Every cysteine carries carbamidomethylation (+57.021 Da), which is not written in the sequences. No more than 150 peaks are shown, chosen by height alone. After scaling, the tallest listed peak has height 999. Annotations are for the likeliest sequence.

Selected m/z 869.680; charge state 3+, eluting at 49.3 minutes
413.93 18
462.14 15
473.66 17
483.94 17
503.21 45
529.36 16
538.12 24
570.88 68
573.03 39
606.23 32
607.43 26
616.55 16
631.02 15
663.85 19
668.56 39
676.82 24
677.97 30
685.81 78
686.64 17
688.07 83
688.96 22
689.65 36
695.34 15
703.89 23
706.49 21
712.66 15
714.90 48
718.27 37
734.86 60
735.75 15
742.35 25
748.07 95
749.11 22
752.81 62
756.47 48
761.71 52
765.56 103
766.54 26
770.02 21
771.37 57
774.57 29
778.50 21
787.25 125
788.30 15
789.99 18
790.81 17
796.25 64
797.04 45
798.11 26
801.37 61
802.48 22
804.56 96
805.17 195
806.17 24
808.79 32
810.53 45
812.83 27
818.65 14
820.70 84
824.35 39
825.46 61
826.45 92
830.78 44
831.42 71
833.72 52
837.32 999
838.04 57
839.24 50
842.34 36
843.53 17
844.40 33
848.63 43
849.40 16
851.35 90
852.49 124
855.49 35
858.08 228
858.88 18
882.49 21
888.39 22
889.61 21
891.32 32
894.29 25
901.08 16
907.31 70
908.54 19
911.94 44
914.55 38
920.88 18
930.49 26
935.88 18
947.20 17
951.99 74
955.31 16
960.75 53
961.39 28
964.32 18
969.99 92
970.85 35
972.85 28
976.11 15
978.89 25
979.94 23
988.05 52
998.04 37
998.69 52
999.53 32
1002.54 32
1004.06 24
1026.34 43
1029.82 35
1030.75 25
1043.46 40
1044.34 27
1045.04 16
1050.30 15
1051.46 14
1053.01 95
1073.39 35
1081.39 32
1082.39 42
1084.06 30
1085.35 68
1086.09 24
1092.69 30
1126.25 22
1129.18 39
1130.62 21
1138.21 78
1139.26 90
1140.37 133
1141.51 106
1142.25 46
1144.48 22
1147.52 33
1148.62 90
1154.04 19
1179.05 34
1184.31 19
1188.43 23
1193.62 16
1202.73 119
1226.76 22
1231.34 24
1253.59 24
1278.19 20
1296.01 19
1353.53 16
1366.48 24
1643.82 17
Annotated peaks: 503.21 = y5, 826.45 = y8, 998.69 = y10, 805.17 = b14^2, 1053.01 = b19^2, 1202.73 = b22^2, 756.47 = b14-98^2, 842.34 = b16-98^2, 1004.06 = b19-98^2, 837.32 = precursor-98^3, 999.53 = y10 iso1
Putative peptide: HGS(ph)GADS(ph)DYENTQSGDPLLGLEGK 30% / HGSGADS(ph)DY(ph)ENTQSGDPLLGLEGK 15% / HGSGADS(ph)DYENT(ph)QSGDPLLGLEGK 15% / HGS(ph)GADSDY(ph)ENTQSGDPLLGLEGK 10% / none of these 30%
Too few site-determining ions to place the modification firmly.
Neutral mass: 2606.018 Da

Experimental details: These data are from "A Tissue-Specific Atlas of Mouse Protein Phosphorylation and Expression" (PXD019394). Organism of origin: Mus musculus. Tissue protein extracts separated by SDS-PAGE (65 µg), gel slices digested in-gel with trypsin; phosphopeptides enriched by SCX fractionation and IMAC; LC-MS/MS on LTQ-Velos-Orbitrap. The sample: run type: fraction series; material: testis; extract: phosphopeptides, SCX-IMAC enrichment; fraction: 4. Enzyme used for proteolysis: trypsin. The technique used to fragment the peptides was CID. The fragment scans are low resolution (about ±0.5 m/z).